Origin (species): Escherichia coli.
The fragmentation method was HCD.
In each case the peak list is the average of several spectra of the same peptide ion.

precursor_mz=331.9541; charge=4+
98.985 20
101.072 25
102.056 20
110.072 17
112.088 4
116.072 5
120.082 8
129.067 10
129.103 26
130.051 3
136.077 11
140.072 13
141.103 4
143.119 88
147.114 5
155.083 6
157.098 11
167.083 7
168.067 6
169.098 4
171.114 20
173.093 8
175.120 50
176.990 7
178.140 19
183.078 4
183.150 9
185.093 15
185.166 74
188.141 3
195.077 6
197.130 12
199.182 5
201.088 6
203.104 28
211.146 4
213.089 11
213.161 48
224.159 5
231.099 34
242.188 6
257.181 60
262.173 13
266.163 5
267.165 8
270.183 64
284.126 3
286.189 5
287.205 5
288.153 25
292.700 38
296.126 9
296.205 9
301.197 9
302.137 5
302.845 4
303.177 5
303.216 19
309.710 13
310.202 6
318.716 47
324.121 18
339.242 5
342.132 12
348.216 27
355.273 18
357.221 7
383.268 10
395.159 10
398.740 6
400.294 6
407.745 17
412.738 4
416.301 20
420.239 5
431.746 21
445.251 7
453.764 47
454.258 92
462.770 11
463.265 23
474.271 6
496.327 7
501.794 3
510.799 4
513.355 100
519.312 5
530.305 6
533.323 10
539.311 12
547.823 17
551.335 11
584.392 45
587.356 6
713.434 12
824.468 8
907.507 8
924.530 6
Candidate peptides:
* IVGLQTEAPLKR | 0.99
Elemental formula: C59H105N17O17 | Monoisotopic mass: 1323.7874 Da | Matched intensity: 61% | Cleavages seen: 10 of 11 | Taxon: Escherichia coli
Identified fragments: 175.120 -> y1, 303.216 -> y2, 416.301 -> y3, 513.355 -> y4, 257.181 -> y4++, 584.392 -> y5, 292.700 -> y5++, 713.434 -> y6, 357.221 -> y6++, 407.745 -> y7++, 213.161 -> b2, 270.183 -> b3, 383.268 -> b4, 286.189 -> y2-NH3, 496.327 -> y4-NH3, 348.216 -> y6-H2O++, 398.740 -> y7-H2O++, 924.530 -> y8-H2O, 462.770 -> y8-H2O++, 463.265 -> y8-NH3++, 519.312 -> y9-H2O++, 547.823 -> y10-H2O++, 185.166 -> a2, 242.188 -> a3, 355.273 -> a4, 129.103 -> int. VG-CO, 141.103 -> int. AP-CO, 143.119 -> int. GL-CO, 157.098 -> int. VG, 169.098 -> int. AP, 171.114 -> int. GL, 173.093 -> int. EA-CO, 183.078 -> int. EA-H2O, 183.150 -> int. PL-CO, 201.088 -> int. EA, 203.104 -> int. TE-CO, 211.146 -> int. PL, 213.089 -> int. TE-H2O, 231.099 -> int. TE, 284.126 -> int. TEA-H2O, 302.137 -> int. TEA, 339.242 -> int. PLK, 101.072 -> immonium Q, 102.056 -> immonium E, 112.088 -> immonium R-NH3